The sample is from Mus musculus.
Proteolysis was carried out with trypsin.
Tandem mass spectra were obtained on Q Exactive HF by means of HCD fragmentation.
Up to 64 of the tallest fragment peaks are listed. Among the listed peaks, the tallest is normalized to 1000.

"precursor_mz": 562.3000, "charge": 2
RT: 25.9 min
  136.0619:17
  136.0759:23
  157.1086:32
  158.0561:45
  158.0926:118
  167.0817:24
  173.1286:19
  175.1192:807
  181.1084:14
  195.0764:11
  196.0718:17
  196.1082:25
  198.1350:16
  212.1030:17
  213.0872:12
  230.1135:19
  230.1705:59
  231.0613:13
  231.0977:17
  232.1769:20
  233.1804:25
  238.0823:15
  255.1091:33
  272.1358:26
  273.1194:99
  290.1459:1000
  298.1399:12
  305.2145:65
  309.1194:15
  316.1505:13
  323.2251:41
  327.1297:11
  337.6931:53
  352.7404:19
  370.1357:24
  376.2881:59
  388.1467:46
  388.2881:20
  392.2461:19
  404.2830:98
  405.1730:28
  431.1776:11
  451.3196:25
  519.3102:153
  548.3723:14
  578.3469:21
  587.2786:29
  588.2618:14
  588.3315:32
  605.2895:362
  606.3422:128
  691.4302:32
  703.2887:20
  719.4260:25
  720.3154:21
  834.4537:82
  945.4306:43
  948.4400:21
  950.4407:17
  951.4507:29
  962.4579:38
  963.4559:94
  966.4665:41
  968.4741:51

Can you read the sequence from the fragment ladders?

At charge 2+, a precursor m/z of 562.3000 gives a neutral mass of 1122.585 Da.

For the y series, read from the C-terminus and start from water plus a proton (19.018):
y1 175.1192: +156.1014 = R
y2 290.1459: +115.0267 = D
y3 405.1730: +115.0271 = D
y5 605.2895: +200.1165 = a gap, perhaps L/I + S, or T + V
y6 720.3154: +115.0259 = D
Between the last y ion and the whole peptide (MH+): 403.28 = V with the terminal +304.21

For the b series, read from the N-terminus and start from a proton (1.007):
b1 404.2830: +403.2757 = V with the terminal +304.21
b2 519.3102: +115.0272 = D
b3 606.3422: +87.0320 = S
b4 719.4260: +113.0838 = L/I
b5 834.4537: +115.0277 = D
Last b ion to MH+ minus water: 271.13 = a gap, perhaps D + R

The match is the peptide (+304.21)-VDSIDDR. Its calculated mass is 1122.584 Da. The steps do not tell L from I, so the letters chosen there are not shown by the ladders.

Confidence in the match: confident
Identified fragments: y1-H2O 157.11 | y1-NH3 158.09 | y1 175.12 | internal DD 231.06 | y2-H2O 272.14 | y2-NH3 273.12 | y2 290.15 | internal DSI-H2O 298.14 | whole tag 305.21 | internal DSI 316.15 | a1 376.29 | y3-NH3 388.15 | b1 404.28 | y3 405.17 | internal DSID 431.18 | b2 519.31 | a3 578.35 | y5-H2O 587.28 | y5-NH3 588.26 | b3-H2O 588.33 | y5 605.29 | b3 606.34 | a4 691.43 | y6-NH3 703.29 | b4 719.43 | y6 720.32 | b5 834.45